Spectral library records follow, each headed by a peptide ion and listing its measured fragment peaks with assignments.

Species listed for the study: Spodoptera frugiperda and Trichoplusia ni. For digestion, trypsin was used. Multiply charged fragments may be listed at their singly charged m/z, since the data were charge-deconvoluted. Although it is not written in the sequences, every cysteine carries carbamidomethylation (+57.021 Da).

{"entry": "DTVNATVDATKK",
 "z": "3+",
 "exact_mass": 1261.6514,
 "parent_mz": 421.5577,
 "mass": [126.055, 129.066, 129.103, 130.087, 141.066, 144.066, 145.097, 147.113, 158.093, 169.097, 170.093, 171.077, 173.093, 173.129, 183.113, 186.088, 186.124, 189.087, 197.092, 199.072, 201.124, 212.140, 214.119, 217.082, 230.150, 269.125, 270.109, 270.145, 275.208, 285.156, 287.135, 288.119, 298.140, 316.150, 341.181, 351.166, 368.193, 369.175, 376.256, 387.187, 412.182, 429.283, 434.229, 447.294, 465.261, 483.218, 501.230, 544.306, 562.320, 566.256, 584.266, 643.379, 661.389, 744.426, 762.437, 815.465, 833.474, 843.458, 912.477, 930.497, 947.517, 958.491, 1029.565, 1046.584],
 "rel": [118, 67, 353, 53, 57, 601, 43, 100, 256, 86, 64, 98, 64, 298, 63, 150, 60, 707, 71, 185, 75, 50, 259, 333, 188, 108, 51, 111, 216, 76, 58, 56, 204, 53, 64, 74, 65, 93, 208, 89, 50, 50, 46, 376, 57, 77, 88, 143, 999, 59, 93, 68, 834, 147, 953, 137, 718, 188, 125, 211, 495, 145, 56, 58],
 "label": ["", "", "y1-H2O", "y1-NH3", "", "", "int AT-CO", "y1", "int NA-CO", "", "", "", "int AT", "int TV-CO", "int TV-H2O", "int NA", "int VN-CO", "a2", "", "b2-H2O", "int TV", "int TK-H2O", "int VN", "b2", "int TK", "int NAT-H2O", "int DAT-H2O", "", "y2", "int VNA", "int NAT", "int DAT", "b3-H2O", "b3", "", "", "", "", "y3", "int ATVD", "b4-H2O", "y4-H2O", "", "y4", "y9-H2O++", "b5-H2O", "b5", "y5-H2O", "y5", "", "b6-H2O", "y6-H2O", "y6", "y7-H2O", "y7", "y8-H2O", "y8", "", "", "y9-NH3", "y9", "", "y10-NH3", "y10"]}
Estimated confidence: very strong, 99%

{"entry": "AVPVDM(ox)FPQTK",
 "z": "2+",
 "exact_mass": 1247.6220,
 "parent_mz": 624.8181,
 "mass": [121.037, 129.102, 143.118, 145.404, 147.112, 169.134, 197.128, 207.463, 226.121, 248.161, 295.105, 312.156, 337.293, 473.273, 507.767, 606.258, 818.405, 882.395, 917.473, 981.467, 1014.512, 1078.526],
 "rel": [23, 122, 174, 29, 36, 268, 53, 33, 47, 52, 39, 59, 35, 188, 123, 109, 65, 450, 37, 144, 71, 999],
 "label": ["", "y1-H2O", "a2", "", "y1", "int VP-CO", "int VP", "", "int PQ", "y2", "", "int PVD", "", "y4", "", "int PVDM(ox)F", "y7-CH4SO", "y7", "y8-CH4SO", "y8", "", "y9"]}
Estimated confidence: very strong, 99%

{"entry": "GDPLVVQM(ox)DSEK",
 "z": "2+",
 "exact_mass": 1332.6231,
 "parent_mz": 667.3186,
 "mass": [127.050, 129.102, 147.113, 149.045, 155.081, 167.055, 173.055, 178.210, 183.150, 211.144, 225.043, 228.135, 239.096, 242.114, 258.147, 270.109, 270.141, 272.173, 276.157, 285.011, 299.063, 310.177, 310.213, 326.173, 341.019, 355.072, 355.198, 359.029, 363.187, 365.181, 371.193, 381.288, 383.192, 391.128, 409.280, 429.090, 437.236, 454.268, 478.214, 482.262, 561.255, 602.784, 625.253, 642.288, 671.301, 672.286, 689.310, 709.379, 735.294, 736.282, 753.310, 788.380, 852.377, 887.449, 933.441, 951.445, 1000.536, 1050.465, 1064.525, 1097.587, 1129.780, 1161.581, 1199.587, 1201.609],
 "rel": [23, 14, 42, 16, 20, 51, 24, 39, 341, 399, 68, 19, 97, 24, 15, 320, 22, 117, 16, 47, 48, 19, 243, 22, 23, 149, 175, 645, 83, 15, 16, 16, 259, 19, 40, 141, 12, 14, 66, 262, 66, 25, 129, 14, 24, 73, 115, 14, 25, 108, 316, 512, 999, 408, 16, 876, 63, 14, 217, 102, 14, 476, 19, 15],
 "label": ["", "y1-H2O", "y1", "", "", "", "b2", "", "int PL-CO", "int PL", "", "int VQ", "", "a3", "y2-H2O", "b3", "", "", "y2", "", "", "", "int PLV", "int DPL", "", "", "a4", "", "y3", "b4-H2O", "", "", "b4", "int QM(ox)D", "int PLVV", "", "", "a5", "y4", "b5", "y5-CH4SO", "", "y5", "", "", "", "y6-CH4SO", "", "y6-H2O", "y6-NH3", "y6", "y7-CH4SO", "y7", "y8-CH4SO", "y8-H2O", "y8", "y9-CH4SO", "", "y9", "y10-CH4SO", "", "y10", "", ""]}
Estimated confidence: very strong, 99%

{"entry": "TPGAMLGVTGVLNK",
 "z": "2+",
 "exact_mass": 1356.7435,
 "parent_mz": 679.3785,
 "mass": [129.102, 130.086, 136.076, 147.113, 155.081, 171.113, 175.119, 187.145, 226.119, 229.155, 231.098, 241.083, 249.160, 256.130, 258.146, 259.092, 260.197, 261.157, 277.155, 299.173, 327.167, 329.169, 348.190, 354.166, 357.160, 371.227, 372.178, 374.239, 414.237, 428.254, 440.195, 447.257, 458.207, 530.333, 550.299, 607.322, 628.857, 631.378, 632.382, 704.392, 708.363, 731.449, 787.467, 839.403, 874.502, 888.509, 900.550, 954.430, 984.533, 987.578, 1017.557, 1018.539, 1031.592, 1065.475, 1083.476, 1099.588, 1100.612, 1103.624, 1130.638, 1159.649, 1196.570, 1213.670, 1231.688, 1358.791],
 "rel": [118, 78, 292, 114, 44, 104, 42, 35, 189, 42, 33, 35, 442, 122, 31, 181, 77, 127, 88, 43, 85, 45, 91, 48, 83, 32, 127, 125, 30, 40, 35, 75, 31, 82, 79, 120, 112, 72, 75, 171, 136, 32, 438, 211, 452, 113, 281, 247, 40, 136, 115, 45, 279, 47, 785, 143, 43, 38, 353, 144, 38, 43, 999, 785],
 "label": ["y1-H2O", "y1-NH3", "", "y1", "", "a2", "", "", "int PGA", "", "", "", "", "b3", "int GVT", "", "", "y2", "", "a4", "b4", "", "", "", "int PGAM", "int LGVT", "", "y3", "", "", "b5-H2O", "", "b5", "y5", "", "", "y13++", "y6", "", "", "", "", "y8", "", "", "", "y9", "", "", "", "", "", "y10", "", "", "", "", "", "", "y12", "", "", "", ""]}
Estimated confidence: very strong, 99%

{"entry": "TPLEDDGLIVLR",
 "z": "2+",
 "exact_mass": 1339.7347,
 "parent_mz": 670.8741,
 "mass": [120.081, 169.097, 171.113, 173.129, 175.119, 183.150, 185.166, 199.072, 199.108, 201.124, 213.160, 229.118, 241.738, 242.149, 255.146, 272.171, 284.159, 294.147, 296.199, 312.156, 312.193, 316.151, 324.194, 329.184, 342.203, 345.214, 346.715, 355.124, 361.026, 372.152, 383.233, 384.212, 387.275, 411.225, 423.696, 429.235, 440.216, 441.233, 455.219, 456.294, 458.224, 524.308, 526.292, 542.321, 549.298, 553.290, 555.365, 557.291, 662.347, 662.825, 692.421, 785.489, 823.460, 888.396, 900.516, 959.444, 970.535, 1012.544, 1029.557, 1056.486, 1115.564, 1142.646, 1239.697, 1340.756],
 "rel": [140, 59, 244, 67, 155, 154, 298, 67, 172, 159, 372, 127, 44, 283, 43, 184, 44, 61, 57, 268, 65, 68, 57, 254, 157, 189, 62, 153, 112, 46, 44, 43, 44, 307, 42, 164, 78, 48, 47, 203, 146, 127, 70, 47, 48, 51, 163, 72, 55, 61, 189, 128, 74, 66, 531, 42, 71, 52, 999, 450, 49, 611, 264, 449],
 "label": ["", "", "a2", "", "y1", "", "", "", "b2", "", "", "", "", "", "", "", "", "", "", "", "b3", "", "", "", "", "", "", "", "", "", "", "", "y3", "", "", "", "", "b4", "", "", "", "", "", "", "", "", "", "", "", "", "", "y7", "", "", "y8", "", "", "", "y9", "", "", "y10", "y11", ""]}
Estimated confidence: very strong, 99%

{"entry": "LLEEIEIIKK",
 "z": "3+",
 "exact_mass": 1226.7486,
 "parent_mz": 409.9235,
 "mass": [120.081, 129.102, 130.086, 132.081, 136.076, 147.113, 159.092, 167.081, 169.135, 170.060, 175.119, 181.097, 185.055, 195.077, 197.129, 199.181, 202.083, 207.980, 211.992, 213.051, 213.086, 215.139, 227.175, 229.001, 230.078, 231.099, 237.134, 241.082, 242.186, 243.134, 259.092, 271.027, 272.028, 275.208, 296.188, 310.106, 310.214, 326.172, 341.180, 354.168, 356.220, 372.175, 388.293, 393.143, 423.194, 427.772, 446.242, 461.262, 483.214, 485.264, 501.228, 501.379, 504.257, 522.268, 605.307, 612.406, 614.312, 630.417, 704.378, 741.423, 743.506, 872.539, 983.580, 1001.595],
 "rel": [247, 864, 119, 61, 52, 378, 102, 61, 79, 186, 221, 854, 79, 65, 274, 999, 82, 59, 68, 104, 92, 742, 245, 250, 294, 249, 230, 83, 239, 978, 267, 289, 309, 791, 85, 268, 90, 78, 77, 280, 321, 394, 372, 446, 62, 76, 227, 74, 252, 219, 91, 556, 104, 68, 75, 104, 79, 593, 79, 57, 418, 648, 164, 239],
 "label": ["", "y1-H2O", "y1-NH3", "", "", "y1", "", "", "", "", "", "", "", "", "", "a2", "", "", "", "", "", "", "b2", "", "", "", "", "", "", "", "", "", "", "y2", "", "", "", "", "", "int LEE-H2O", "b3", "int LEE", "y3", "", "", "y7-H2O++", "", "", "", "b4", "", "y4", "", "", "", "y5-H2O", "", "y5", "", "", "y6", "y7", "y8-H2O", "y8"]}
Estimated confidence: very strong, 99%